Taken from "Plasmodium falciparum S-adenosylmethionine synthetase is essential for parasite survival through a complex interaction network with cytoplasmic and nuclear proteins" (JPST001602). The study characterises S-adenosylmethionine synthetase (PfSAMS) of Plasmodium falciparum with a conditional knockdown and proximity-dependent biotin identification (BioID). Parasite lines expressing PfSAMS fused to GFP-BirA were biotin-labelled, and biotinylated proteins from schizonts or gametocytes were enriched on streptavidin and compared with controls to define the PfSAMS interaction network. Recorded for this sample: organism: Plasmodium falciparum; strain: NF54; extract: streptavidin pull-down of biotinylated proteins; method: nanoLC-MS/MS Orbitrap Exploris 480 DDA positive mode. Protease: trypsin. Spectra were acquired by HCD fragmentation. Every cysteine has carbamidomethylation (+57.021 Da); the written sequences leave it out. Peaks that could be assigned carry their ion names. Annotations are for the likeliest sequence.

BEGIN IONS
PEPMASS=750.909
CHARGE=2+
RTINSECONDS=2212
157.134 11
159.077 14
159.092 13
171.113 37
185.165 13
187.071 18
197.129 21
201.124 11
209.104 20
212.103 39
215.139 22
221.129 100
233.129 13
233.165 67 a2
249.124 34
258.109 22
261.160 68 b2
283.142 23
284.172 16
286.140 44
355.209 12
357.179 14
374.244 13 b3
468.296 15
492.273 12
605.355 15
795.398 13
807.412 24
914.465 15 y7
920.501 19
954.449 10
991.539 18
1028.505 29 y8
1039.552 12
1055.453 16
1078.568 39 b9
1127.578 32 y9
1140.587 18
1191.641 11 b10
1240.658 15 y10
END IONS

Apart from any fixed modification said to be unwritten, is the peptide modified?
No, none to report.

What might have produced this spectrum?
FLIVNYNDVLYK
Assignment confidence: 99%
Probably co-isolated: VADALTNAVAHVDDMPNALSALSDLHAHK [z=4] - b2 171.113, y2 284.172, b3 286.140, y3 355.209, b4 357.179, y5 605.355, y7 807.412, y8 920.501, y9 991.539